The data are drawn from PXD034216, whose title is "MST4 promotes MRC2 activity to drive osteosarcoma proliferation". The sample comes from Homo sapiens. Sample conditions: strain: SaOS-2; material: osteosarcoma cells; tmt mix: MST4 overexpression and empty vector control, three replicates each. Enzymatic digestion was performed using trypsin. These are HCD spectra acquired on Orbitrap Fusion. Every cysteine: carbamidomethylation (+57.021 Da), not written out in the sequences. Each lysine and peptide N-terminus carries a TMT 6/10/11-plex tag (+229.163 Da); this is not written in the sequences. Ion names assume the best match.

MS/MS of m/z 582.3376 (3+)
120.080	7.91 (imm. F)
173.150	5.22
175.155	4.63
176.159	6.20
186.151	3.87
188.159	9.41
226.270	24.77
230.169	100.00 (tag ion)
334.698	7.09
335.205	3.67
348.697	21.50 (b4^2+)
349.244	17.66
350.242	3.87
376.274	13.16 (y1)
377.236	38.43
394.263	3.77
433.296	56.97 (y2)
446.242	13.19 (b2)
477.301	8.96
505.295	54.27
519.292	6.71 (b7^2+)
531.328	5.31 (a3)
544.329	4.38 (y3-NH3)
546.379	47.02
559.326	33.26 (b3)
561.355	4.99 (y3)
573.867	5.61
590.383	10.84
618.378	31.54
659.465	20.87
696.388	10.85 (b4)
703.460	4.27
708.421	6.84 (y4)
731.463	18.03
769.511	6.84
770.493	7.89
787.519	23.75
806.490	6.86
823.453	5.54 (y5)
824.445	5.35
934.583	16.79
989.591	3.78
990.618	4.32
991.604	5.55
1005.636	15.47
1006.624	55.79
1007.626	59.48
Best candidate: SELHLLDFQGK
Estimated confidence: 0.99
Elemental formula: C74[13C]8H131N17[15N]2O22
Calculated monoisotopic mass: 1743.9925 Da
Precursor mass error: -0.9 ppm
Organism: Homo sapiens
Precursor neutral mass: 1743.991 Da